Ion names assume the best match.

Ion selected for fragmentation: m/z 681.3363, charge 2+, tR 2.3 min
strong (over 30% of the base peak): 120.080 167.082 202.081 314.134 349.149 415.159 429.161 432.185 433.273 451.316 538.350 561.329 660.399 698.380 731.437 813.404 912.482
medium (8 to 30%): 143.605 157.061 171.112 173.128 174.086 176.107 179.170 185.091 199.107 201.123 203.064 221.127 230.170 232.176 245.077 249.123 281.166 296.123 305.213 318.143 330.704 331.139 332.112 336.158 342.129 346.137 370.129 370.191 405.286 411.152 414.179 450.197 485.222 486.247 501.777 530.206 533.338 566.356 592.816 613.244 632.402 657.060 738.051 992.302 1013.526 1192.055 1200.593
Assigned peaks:
  120.080 imm. F
  174.086 a2
  202.081 b2
  305.213 tag ion
  331.139 b3-H2O
  349.149 b3
  432.185 b4-H2O
  450.197 b4
  451.316 y1
  538.350 y2
  698.380 y3
  813.404 y4
  912.482 y5
  1013.526 y6
Top candidate: NSFTVDC[Carbamidomethyl]SK[TMTpro] (confidence 99%)
Molecular formula: C51[13C]7H93N13[15N]2O20S
Precursor error: -2.7 ppm
Explained intensity: 39%
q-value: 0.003
Protein's organism: Homo sapiens
Observed mass: 1360.658 Da

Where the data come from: In terms of species, the sample is from Homo sapiens. Conditions of this sample: run type: fraction series; material: spinal cord tissue; extract: high-pH reversed-phase peptide fraction; fraction: 49. Proteins were cut into peptides with trypsin. Data were collected with HCD fragmentation on Orbitrap Astral.